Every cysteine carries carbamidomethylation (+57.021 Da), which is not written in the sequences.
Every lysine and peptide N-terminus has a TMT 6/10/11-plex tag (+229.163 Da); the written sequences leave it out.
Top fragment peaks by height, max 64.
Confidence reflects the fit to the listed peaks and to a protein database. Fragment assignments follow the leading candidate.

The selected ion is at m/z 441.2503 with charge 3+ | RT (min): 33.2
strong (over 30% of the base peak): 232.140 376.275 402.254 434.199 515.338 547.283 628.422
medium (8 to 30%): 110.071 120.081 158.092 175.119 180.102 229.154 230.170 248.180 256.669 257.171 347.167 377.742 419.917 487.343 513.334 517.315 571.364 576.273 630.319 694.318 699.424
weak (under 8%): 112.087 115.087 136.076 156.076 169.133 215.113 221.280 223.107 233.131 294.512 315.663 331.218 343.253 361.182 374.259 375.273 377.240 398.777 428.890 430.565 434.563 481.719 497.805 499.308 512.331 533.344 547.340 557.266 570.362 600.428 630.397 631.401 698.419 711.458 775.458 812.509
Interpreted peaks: 112.087 (imm(R-NH3)), 158.092 (y(1)-NH3), 175.119 (y(1)), 215.113 (y(2)-NH3), 230.170 (tag ion), 232.140 (y(2)), 331.218 (b(1)), 347.167 (y(3)), 374.259 (a(2)), 402.254 (b(2)), 419.917 (p-CH4SO 3+), 434.199 (y(4)), 487.343 (a(3)), 515.338 (b(3)), 547.283 (y(5)), 600.428 (a(4)), 628.422 (b(4)), 630.319 (y(6)-CH4SO), 694.318 (y(6)), 711.458 (b(5)-CH4SO), 775.458 (b(5))
Ranking:
#1 TAIIM[Oxidation]LSDGR, probability 99%
Elemental formula: C53[13C]4H101N14[15N]O18S; Theoretical neutral mass: 1320.7274 Da; Explained intensity: 59%; Cleavages seen: 9 of 9; Protein: OmpA-like domain-containing protein (DQK91_12675, A0A6P1ZG84); Species: Oceanidesulfovibrio marinus; Residues the ladder does not order: none
Further peaks fit a co-eluting peptide: SLSLLSQGER, charge 3, m/z 440.26; its peaks: 361.182 (y(3)), 517.315 (b(3)), 576.273 (y(5)), 630.397 (b(4))

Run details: The sample comes from Oceanidesulfovibrio marinus. Recorded for this sample: run type: fraction series; strain: CS1; material: cells. The protease used was trypsin. Fragment spectra were generated by HCD and measured on Q Exactive Plus.